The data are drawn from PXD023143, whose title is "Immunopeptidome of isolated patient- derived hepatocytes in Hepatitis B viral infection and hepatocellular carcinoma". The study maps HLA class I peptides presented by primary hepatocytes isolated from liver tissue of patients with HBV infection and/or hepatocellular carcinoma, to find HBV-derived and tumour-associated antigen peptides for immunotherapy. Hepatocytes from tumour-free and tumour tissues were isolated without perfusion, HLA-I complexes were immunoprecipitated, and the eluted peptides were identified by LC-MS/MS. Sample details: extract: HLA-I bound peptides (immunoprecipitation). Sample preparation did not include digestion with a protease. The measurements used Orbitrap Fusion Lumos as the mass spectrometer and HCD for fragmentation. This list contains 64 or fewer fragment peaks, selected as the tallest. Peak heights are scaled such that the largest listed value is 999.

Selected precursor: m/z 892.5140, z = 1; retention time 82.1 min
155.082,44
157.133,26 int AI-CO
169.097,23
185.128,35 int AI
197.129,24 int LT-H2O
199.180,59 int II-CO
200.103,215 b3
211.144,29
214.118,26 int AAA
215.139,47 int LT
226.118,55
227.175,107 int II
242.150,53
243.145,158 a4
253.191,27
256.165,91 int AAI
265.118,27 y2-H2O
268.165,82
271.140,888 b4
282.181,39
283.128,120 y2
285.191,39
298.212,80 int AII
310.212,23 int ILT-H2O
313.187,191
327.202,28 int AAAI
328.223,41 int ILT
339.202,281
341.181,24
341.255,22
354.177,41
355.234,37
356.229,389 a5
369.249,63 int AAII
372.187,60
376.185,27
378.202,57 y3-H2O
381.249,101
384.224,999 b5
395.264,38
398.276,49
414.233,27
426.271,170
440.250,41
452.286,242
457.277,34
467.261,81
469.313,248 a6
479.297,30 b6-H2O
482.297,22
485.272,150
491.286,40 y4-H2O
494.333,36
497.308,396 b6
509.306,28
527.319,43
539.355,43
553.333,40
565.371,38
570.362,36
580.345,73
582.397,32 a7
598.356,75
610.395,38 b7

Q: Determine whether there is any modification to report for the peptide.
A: No, none.

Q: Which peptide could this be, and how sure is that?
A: GAAAIILTY, probability 0.99